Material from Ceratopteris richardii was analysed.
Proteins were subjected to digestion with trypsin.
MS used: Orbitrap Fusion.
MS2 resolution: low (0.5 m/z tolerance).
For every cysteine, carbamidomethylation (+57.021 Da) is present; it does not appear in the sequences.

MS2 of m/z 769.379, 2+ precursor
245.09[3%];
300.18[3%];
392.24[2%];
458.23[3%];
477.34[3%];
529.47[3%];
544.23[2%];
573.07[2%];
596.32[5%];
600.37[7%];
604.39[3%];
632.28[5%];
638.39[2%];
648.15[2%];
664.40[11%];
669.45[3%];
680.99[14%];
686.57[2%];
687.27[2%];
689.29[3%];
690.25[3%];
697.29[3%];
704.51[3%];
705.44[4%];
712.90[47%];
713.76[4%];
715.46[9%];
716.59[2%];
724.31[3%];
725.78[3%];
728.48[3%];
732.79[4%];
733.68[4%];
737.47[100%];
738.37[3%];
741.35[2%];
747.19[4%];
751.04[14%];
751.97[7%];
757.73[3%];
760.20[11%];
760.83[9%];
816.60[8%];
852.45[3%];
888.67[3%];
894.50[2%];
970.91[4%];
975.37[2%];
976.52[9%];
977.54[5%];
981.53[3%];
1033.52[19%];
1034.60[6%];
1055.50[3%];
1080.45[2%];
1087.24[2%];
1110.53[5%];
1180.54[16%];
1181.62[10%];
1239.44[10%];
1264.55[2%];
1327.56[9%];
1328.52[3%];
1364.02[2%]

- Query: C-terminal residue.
  Residue: arginine (R).

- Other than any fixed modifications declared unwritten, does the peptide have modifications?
  Yes, it bears oxidation on M3.

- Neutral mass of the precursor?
  Multiplying (m/z − 1.00728) by 2 gives a neutral mass of 1536.743 Da.

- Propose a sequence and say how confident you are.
  * LPM[+15.9949]FGCTDAAAVLR - very strong

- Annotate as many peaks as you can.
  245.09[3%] [?];
300.18[3%] [?];
392.24[2%] [?];
458.23[3%] [y4];
477.34[3%] [a4];
529.47[3%] [y5];
544.23[2%] [b5-H2O];
573.07[2%] [?];
596.32[5%] [?];
600.37[7%] [y6];
604.39[3%] [?];
632.28[5%] [?];
638.39[2%] [?];
648.15[2%] [?];
664.40[11%] [y12^2+];
669.45[3%] [?];
680.99[14%] [?];
686.57[2%] [?];
687.27[2%] [?];
689.29[3%] [?];
690.25[3%] [?];
697.29[3%] [?];
704.51[3%] [?];
705.44[4%] [?];
712.90[47%] [y13^2+];
713.76[4%] [?];
715.46[9%] [y7];
716.59[2%] [y7 isotope];
724.31[3%] [?];
725.78[3%] [?];
728.48[3%] [?];
732.79[4%] [?];
733.68[4%] [?];
737.47[100%] [?];
738.37[3%] [?];
741.35[2%] [?];
747.19[4%] [?];
751.04[14%] [?];
751.97[7%] [?];
757.73[3%] [?];
760.20[11%] [prec-H2O^2+];
760.83[9%] [?];
816.60[8%] [y8];
852.45[3%] [?];
888.67[3%] [?];
894.50[2%] [?];
970.91[4%] [?];
975.37[2%] [?];
976.52[9%] [y9];
977.54[5%] [y9 isotope];
981.53[3%] [a9];
1033.52[19%] [y10];
1034.60[6%] [y10 isotope];
1055.50[3%] [?];
1080.45[2%] [b10];
1087.24[2%] [?];
1110.53[5%] [?];
1180.54[16%] [y11];
1181.62[10%] [y11 isotope];
1239.44[10%] [?];
1264.55[2%] [?];
1327.56[9%] [y12];
1328.52[3%] [y12 isotope];
1364.02[2%] [?]

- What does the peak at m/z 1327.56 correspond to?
  Identity of m/z 1327.56: y12 - the last 12 residues (MFGCTDAAAVLR), charge 1+.

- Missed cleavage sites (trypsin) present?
  Missed cleavages: none.

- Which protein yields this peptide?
  Ribulose bisphosphate carboxylase small subunit, chloroplastic (RBCS, A0A8T2U4L6), residues 129 to 142; the same sequence is also encoded elsewhere (other genes: 1).